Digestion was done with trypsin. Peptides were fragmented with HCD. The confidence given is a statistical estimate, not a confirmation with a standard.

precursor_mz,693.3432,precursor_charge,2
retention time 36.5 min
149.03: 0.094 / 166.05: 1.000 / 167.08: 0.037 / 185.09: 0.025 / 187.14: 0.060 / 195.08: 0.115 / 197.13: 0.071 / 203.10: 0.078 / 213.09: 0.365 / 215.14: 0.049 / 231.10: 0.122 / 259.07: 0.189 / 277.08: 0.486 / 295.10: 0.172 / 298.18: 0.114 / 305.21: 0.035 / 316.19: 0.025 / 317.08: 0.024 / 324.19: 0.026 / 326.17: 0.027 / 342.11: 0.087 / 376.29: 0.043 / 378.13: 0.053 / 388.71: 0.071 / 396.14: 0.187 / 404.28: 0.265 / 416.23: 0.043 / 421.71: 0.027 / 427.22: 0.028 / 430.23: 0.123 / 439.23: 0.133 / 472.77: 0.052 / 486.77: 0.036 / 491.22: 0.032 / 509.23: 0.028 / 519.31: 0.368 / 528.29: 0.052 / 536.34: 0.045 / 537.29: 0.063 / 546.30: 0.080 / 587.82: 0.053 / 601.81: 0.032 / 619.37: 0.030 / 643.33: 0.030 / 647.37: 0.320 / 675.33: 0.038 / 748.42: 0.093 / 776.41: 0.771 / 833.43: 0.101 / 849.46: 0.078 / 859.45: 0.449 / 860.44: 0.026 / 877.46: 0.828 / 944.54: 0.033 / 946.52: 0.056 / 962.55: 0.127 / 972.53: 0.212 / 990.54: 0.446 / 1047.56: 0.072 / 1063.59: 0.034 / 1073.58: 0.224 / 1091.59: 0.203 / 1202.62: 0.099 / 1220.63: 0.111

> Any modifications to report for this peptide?
Yes, specifically a TMTpro tag on the N-terminus and oxidation on M9.

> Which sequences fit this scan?
[TMTpro]-VDQETLTEM[Oxidation]
Confidence: very strong, 99%
Also possible: none

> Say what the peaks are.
{"166.05": "y1", "295.10": "y2", "396.14": "y3", "509.23": "y4", "404.28": "b1", "519.31": "b2", "647.37": "b3", "776.41": "b4", "877.46": "b5", "990.54": "b6", "1091.59": "b7", "1220.63": "b8", "231.10": "y2-64", "277.08": "y2-18", "378.13": "y3-18", "491.22": "y4-18", "859.45": "b5-18", "860.44": "b5-17", "972.53": "b6-18", "1073.58": "b7-18", "1202.62": "b8-18", "376.29": "a1", "619.37": "a3", "748.42": "a4", "849.46": "a5", "962.55": "a6", "1063.59": "a7", "187.14": "internal-TL-28", "197.13": "internal-TL-18", "215.14": "internal-TL", "298.18": "internal-TLT-18", "316.19": "internal-TLT", "305.21": "whole tag"}